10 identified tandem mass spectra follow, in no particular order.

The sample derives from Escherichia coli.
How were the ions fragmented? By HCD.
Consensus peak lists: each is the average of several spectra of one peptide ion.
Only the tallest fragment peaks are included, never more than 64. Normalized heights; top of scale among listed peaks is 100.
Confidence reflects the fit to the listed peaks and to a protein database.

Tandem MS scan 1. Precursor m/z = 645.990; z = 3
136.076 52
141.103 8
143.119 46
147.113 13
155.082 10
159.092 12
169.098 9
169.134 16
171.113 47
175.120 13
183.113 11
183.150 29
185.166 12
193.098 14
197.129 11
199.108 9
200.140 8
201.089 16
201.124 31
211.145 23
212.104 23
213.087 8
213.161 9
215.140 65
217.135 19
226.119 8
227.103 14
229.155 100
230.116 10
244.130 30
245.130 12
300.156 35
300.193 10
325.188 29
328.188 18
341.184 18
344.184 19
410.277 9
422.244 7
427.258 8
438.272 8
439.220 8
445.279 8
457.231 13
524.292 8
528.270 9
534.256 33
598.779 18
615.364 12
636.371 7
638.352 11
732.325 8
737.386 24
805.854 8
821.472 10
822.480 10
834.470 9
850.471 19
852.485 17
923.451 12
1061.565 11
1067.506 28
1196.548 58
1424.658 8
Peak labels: y1 147.113, y5 445.279, y9 1196.548, y9^2 598.779, y11 1424.658, b2 171.113, b3 300.156, y3-NH3 300.193, a2 143.119, int(VID) 328.188, int(EVID) 457.231
Sequence: VAEVIDIPFC(+305.07)VAGGIK
Certainty: probable, 90%
Cleavages seen: 6 of 15
Protein match: Imidazole glycerol phosphate synthase subunit HisF (hisF, P60664)
Location: 69-84

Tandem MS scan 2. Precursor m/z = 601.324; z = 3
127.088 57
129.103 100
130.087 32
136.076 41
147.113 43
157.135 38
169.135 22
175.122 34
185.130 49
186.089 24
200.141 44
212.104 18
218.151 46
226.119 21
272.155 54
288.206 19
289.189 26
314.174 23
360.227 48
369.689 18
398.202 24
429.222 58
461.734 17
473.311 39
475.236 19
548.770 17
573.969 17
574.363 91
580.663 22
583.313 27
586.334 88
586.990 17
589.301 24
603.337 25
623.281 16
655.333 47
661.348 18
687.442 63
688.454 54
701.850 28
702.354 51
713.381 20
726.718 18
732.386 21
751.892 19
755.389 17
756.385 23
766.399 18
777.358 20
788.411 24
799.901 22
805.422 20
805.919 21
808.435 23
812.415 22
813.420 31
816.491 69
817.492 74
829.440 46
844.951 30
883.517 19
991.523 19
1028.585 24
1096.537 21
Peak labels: y1 147.113, y2 218.151, y3 289.189, y4 360.227, y5 473.311, y6 574.363, y7 687.442, y8 816.491, b4 429.222, b7 755.389, b8 812.415, y1-H2O 129.103, y1-NH3 130.087, y2-H2O 200.141, b7-NH3^2 369.689, y7+i 688.454
Sequence: TGRNPQTGK(+45.99)EITIAAAK
Certainty: secure, 99%
Cleavages seen: 11 of 16
Protein match: DNA-binding protein HU-beta (hupB, P0ACF4)
Location: 59-75

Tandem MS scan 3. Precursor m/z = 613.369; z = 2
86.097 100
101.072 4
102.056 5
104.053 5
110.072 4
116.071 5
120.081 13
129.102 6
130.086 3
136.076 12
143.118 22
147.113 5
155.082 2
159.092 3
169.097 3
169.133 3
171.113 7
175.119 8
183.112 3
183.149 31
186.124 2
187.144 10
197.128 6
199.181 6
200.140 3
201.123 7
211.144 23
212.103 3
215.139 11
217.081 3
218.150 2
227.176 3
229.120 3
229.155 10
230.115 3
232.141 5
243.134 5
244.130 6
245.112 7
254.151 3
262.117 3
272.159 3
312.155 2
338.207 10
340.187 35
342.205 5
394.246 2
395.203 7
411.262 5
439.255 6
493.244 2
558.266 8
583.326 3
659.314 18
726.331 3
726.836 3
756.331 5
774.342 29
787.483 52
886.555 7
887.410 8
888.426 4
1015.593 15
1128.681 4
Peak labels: y1 175.119, y7 787.483, y7^2 394.246, y8 886.555, y9 1015.593, y10 1128.681, b2 211.144, b3 340.187, b4 439.255, a2 183.149, a4 411.262, int(PA) 169.097, int(VP-CO) 169.133, int(VP) 197.128, int(EV-CO) 201.123, int(LE-CO) 215.139, int(EV) 229.120, int(LE) 243.134, int(LEV) 342.205, L/I immonium 86.097, E immonium 102.056, F immonium 120.081
Sequence: PLEVPAFLAIR
Certainty: secure, 99%
Cleavages seen: 5 of 10

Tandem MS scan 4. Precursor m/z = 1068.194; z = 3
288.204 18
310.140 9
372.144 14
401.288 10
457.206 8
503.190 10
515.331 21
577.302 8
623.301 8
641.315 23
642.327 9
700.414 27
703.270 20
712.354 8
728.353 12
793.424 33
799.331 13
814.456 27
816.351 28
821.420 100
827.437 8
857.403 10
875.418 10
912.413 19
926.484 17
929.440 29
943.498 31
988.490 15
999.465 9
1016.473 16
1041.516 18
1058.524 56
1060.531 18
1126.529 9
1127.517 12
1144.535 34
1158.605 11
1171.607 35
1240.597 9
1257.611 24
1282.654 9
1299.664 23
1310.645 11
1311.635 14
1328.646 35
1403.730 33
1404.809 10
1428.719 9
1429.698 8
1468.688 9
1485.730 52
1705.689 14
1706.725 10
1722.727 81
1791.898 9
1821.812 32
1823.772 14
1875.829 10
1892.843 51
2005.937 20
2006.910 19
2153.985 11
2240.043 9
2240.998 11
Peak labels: y2 288.204, y3 401.288, y4 515.331, y6 700.414, y7 814.456, y8 943.498, y9 1058.524, y10 1171.607, y11 1299.664, y12 1428.719, y13 1485.730, y10-H2O^2 577.302, int(PETLAE) 641.315, int(PETLAE)+i 642.327, y12+i 1429.698
Sequence: SGALAPETLAESFIAVC(+57.02)GEQLDENGQNLIR
Certainty: probable, 90%
Cleavages seen: 11 of 29
Protein match: ATP synthase subunit delta (atpH, P0ABA4)
Location: 49-78

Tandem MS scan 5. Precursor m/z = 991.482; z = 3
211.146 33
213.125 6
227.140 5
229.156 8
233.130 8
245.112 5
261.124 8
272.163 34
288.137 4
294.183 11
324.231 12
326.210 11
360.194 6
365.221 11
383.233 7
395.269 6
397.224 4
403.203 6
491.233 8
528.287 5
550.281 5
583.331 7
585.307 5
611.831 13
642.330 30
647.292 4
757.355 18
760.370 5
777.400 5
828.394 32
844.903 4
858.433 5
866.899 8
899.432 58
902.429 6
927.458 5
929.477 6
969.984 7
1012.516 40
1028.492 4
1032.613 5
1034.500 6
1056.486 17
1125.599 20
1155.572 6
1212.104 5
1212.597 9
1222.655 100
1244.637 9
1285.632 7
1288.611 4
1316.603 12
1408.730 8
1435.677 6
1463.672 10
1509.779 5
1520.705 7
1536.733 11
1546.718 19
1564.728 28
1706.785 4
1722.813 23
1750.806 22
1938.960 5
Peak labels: y2 294.183, y3 365.221, y4 528.287, y5 585.307, y6 642.330, y7 757.355, y8 828.394, y9 899.432, y10 1012.516, y11 1125.599, y12 1222.655, y12^2 611.831, y13 1408.730, y14 1509.779, y18^2 1034.500, y21^2 1212.104, y22^2 1285.632, b3 272.163, b4 403.203, b7 777.400, b9 1056.486, b11 1316.603, b12 1463.672, b13 1564.728, b14 1750.806, b6-NH3 647.292, b7-NH3 760.370, b13-H2O 1546.718, a9 1028.492, a11 1288.611, a12 1435.677, a13 1536.733, a14 1722.813, int(PL) 211.146, int(PY-CO) 233.130, int(PY) 261.124, int(TW) 288.137, int(PLI) 324.231, int(PLIA) 395.269, int(WPL) 397.224, y21^2+i 1212.597
Sequence: SALMFNLQEPYFTWPLIAADGGYAFK plus a sodium ion in place of a proton (+21.982 Da), site not determined
Certainty: secure, 99%
Protein match: Maltose/maltodextrin-binding periplasmic protein (malE, P0AEX9)
Location: 171-196

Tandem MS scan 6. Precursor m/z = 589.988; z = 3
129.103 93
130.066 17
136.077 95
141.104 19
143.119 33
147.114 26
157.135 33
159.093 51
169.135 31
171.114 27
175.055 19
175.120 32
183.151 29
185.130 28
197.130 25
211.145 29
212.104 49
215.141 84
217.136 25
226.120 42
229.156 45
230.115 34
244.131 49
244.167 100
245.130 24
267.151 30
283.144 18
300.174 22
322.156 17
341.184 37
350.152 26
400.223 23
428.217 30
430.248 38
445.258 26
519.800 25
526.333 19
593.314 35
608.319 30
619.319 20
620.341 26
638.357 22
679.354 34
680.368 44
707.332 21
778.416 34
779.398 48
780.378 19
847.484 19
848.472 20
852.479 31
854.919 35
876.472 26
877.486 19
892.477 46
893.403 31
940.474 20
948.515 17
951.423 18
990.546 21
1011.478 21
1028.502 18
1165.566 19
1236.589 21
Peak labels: y1 175.120, y5 445.258, y6 608.319, y7 679.354, y8 778.416, y9 877.486, b4 428.217, b9 990.546, a4 400.223, Y immonium 136.077
Sequence: NEALVHQVVVAYAAGAR
Certainty: probable, 90%
Cleavages seen: 7 of 16
Protein match: Large ribosomal subunit protein uL4 (rplD, P60723)
Location: 24-40

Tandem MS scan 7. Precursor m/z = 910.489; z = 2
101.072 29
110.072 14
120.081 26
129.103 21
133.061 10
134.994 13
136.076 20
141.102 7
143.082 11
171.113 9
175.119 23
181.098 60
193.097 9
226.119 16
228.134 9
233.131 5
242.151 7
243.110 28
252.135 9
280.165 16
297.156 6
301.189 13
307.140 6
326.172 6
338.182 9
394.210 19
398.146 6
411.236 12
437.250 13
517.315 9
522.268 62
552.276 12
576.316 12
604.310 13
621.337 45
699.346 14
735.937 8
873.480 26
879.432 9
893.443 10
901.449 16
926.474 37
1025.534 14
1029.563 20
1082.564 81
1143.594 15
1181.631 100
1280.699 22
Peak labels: y1 175.119, y2 338.182, y3 437.250, y4 552.276, y5 699.346, y7 926.474, y8 1025.534, y9 1082.564, y10 1181.631, y11 1280.699, b2-H2O 181.098, b3-H2O 280.165, b4-H2O 394.210, b5-H2O 522.268, b6-H2O 621.337, a2 171.113, int(QV) 228.134, int(NQ) 243.110, Q immonium 101.072, F immonium 120.081, Y immonium 136.076
Sequence: (+42.01)-VGVNQVVGVNLFDVYR
Certainty: secure, 99%
Cleavages seen: 10 of 15
Protein match: Phenylalanine--tRNA ligase beta subunit (pheT, P07395)
Location: 730-745

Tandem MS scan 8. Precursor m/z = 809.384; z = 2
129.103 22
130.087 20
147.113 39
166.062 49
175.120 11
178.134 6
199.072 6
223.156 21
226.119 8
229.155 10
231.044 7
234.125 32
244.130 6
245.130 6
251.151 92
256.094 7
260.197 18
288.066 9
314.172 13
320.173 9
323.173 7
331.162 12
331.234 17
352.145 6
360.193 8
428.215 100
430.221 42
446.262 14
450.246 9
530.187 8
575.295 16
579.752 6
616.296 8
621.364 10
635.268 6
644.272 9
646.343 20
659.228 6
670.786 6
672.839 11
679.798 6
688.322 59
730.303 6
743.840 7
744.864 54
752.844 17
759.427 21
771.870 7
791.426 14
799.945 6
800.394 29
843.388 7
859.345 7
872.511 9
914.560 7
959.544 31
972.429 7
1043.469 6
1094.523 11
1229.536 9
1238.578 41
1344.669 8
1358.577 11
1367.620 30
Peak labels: y1 147.113, y2 260.197, y3 331.234, y4 446.262, y6 646.343, y7 759.427, y8 872.511, y9 959.544, y10 1367.620, y11^2 752.844, b2 251.151, b3 659.228, b5 859.345, b6 972.429, b7 1043.469, b9^2 644.272, b10 1358.577, y1-H2O 129.103, y1-NH3 130.087, y11-H2O^2 743.840, b9-H2O^2 635.268, b10-H2O^2 670.786, a2 223.156, int(LAE) 314.172
Sequence: IHC(+305.07)SILAEDAIK
Certainty: secure, 99%
Cleavages seen: 11 of 11
Protein match: Iron-sulfur cluster assembly scaffold protein IscU (iscU, P0ACD4)
Location: 104-115

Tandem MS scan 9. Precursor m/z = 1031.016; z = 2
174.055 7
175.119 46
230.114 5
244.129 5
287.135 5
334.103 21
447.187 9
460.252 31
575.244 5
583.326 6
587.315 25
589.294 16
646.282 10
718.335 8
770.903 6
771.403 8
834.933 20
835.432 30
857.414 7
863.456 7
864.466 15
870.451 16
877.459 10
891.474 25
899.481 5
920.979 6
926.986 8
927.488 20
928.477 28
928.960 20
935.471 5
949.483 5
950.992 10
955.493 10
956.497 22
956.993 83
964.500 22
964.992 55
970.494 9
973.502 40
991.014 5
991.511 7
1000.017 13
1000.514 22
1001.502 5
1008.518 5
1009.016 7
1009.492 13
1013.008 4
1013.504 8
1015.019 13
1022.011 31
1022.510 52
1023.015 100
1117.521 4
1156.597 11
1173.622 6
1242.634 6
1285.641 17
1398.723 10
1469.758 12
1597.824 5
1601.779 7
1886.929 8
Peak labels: y1 175.119, y4 460.252, y5 589.294, y6 718.335, y10 1173.622, y10^2 587.315, y15^2 864.466, y16^2 973.502, b2 334.103, b3 447.187, b4 575.244, b5 646.282, b13 1601.779, y2-NH3 287.135, y7-NH3 857.414, y8-NH3 970.494, y10-NH3 1156.597, y11-NH3 1285.641, y12-NH3 1398.723, y13-NH3 1469.758, y14-NH3 1597.824, y16-H2O^2 964.500, y16-NH3^2 964.992, precursor-H2O^2 1022.011, precursor-NH3^2 1022.510, precursor-NH3^2+i 1023.015
Sequence: DW(+31.99)LQAIESVIREEGVER
Certainty: secure, 99%
Cleavages seen: 10 of 16
Protein match: Pyruvate dehydrogenase E1 component (aceE, P0AFG8)
Location: 16-32

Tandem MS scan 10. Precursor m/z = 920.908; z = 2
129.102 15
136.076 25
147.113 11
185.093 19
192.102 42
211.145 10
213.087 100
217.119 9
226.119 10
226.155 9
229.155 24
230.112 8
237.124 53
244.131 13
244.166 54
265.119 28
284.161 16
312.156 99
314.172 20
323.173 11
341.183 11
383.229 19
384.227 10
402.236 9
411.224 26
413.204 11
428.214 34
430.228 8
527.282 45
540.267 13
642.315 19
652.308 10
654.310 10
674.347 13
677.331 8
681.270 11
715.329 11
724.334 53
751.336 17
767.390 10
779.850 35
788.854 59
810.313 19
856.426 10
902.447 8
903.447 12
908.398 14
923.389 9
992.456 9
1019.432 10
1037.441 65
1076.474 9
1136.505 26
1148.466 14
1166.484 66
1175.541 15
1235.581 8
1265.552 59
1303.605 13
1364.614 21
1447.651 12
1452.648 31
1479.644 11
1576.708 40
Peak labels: y1 147.113, y2 244.166, y4 402.236, y5 810.313, y7 1037.441, y8 1166.484, y9 1265.552, y10 1364.614, y11 1479.644, y12 1576.708, y12^2 788.854, b2 265.119, y1-H2O 129.102, y2-H2O 226.155, y4-H2O 384.227, y7-H2O 1019.432, y8-H2O 1148.466, y12-H2O^2 779.850, a2 237.124, int(PDV) 312.156, int(DVV) 314.172, int(PDVV) 411.224, int(TPDV) 413.204, int(PDVVE) 540.267, int(PDVVEN) 654.310, Y immonium 136.076
Sequence: YTPDVVENIC(+305.07)GTPK
Certainty: secure, 99%
Cleavages seen: 10 of 13